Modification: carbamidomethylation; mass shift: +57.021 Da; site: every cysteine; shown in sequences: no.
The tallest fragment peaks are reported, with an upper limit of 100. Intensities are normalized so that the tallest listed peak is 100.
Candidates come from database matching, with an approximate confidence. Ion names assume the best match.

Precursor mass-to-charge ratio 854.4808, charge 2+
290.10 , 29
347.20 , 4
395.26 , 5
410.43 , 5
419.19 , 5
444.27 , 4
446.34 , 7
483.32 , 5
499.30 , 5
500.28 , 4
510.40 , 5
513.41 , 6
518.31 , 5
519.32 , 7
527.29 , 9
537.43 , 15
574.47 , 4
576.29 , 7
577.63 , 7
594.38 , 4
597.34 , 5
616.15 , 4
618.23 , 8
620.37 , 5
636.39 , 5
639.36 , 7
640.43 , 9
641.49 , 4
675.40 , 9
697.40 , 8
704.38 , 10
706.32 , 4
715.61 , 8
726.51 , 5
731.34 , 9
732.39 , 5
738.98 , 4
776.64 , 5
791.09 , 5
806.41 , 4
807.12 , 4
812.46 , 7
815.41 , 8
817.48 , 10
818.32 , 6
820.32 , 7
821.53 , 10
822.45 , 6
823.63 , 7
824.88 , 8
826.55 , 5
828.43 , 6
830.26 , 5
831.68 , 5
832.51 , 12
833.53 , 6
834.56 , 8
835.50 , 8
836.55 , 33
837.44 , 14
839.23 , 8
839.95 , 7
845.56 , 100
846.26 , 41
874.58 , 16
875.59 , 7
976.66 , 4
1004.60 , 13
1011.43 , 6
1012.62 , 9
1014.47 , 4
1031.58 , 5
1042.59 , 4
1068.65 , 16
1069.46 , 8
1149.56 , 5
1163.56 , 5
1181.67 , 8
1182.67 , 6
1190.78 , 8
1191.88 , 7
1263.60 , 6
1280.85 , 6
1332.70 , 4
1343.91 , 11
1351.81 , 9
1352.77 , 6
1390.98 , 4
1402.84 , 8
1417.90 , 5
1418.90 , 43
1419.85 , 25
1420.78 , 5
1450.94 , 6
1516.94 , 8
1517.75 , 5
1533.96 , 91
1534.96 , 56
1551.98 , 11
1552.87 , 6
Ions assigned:
- 290.10: y2 +DR
- 419.19: y3 +E
- 518.31: y4 +V
- 704.38: y6 +SV
- 817.48: y7 +I
- 1011.43: y9 +HG
- 1068.65: y10 +G
- 1181.67: y11 +L
- 1280.85: y12 +V
- 1351.81: y13 +A
- 1450.94: y14 +V
- 1551.98: y15 +T
- 527.29: b5
- 640.43: b6 +L
- 697.40: b7 +G
- 834.56: b8 +H
- 1004.60: b10 +GI
- 1190.78: b12 +SV
- 1418.90: b14 +VE
- 1533.96: b15 +D
- 410.43: b4-H2O
- 510.40: b5-NH3
- 1516.94: b15-NH3
- 499.30: a5
- 874.58: y8 or b9-NH3
- 845.56: prec-H2O^2+
- 641.49: b6 isotope
- 818.32: y7 isotope
- 1069.46: y10 isotope
- 1182.67: y11 isotope
- 1191.88: b12 isotope
- 1352.77: y13 isotope
- 1419.85: b14 isotope
- 1517.75: b15-NH3 isotope
- 1534.96: b15 isotope
- 1552.87: y15 isotope
Sequence: RTVAVLGHGISVVEDR
Probability correct: 0.99
Other possibilities: none close
Modified residues: none | Calculated monoisotopic mass: 1706.9428 Da | Precursor mass error: +2.5 ppm | Intensity explained: 56% | Bonds covered: 14 of 15 | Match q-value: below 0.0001 | Protein's organism: Cutibacterium granulosum | Order taken from the database: S11-V12

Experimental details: Organism(s): Cutibacterium granulosum DSM 20700. Digestion of the proteins employed trypsin. Instrument: Orbitrap Fusion Lumos (fragmentation by CID). The fragment scans are low resolution (about ±0.5 m/z).